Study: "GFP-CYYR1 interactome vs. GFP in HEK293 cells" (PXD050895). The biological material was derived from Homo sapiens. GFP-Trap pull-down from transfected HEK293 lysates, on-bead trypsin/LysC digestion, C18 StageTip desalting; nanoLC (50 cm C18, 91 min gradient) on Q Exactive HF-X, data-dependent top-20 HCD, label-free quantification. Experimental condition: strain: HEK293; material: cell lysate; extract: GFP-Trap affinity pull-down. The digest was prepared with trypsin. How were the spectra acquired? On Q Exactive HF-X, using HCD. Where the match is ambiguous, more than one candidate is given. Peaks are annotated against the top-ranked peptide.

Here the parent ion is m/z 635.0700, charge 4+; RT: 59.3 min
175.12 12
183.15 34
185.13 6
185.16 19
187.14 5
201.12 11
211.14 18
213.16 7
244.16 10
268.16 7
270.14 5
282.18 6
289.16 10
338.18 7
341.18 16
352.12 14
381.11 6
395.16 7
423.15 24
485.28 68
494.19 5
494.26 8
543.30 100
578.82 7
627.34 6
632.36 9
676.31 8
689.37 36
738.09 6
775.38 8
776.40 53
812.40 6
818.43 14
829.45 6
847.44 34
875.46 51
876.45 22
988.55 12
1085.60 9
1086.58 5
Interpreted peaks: 185.16: a2, 213.16: b2, 676.31: y6, 775.38: y7
ID: IVGAPM[Oxidation]HDLLLWNNATVTTCHSK (60%) or something unlisted (40%)
Precursor neutral mass: 2536.251 Da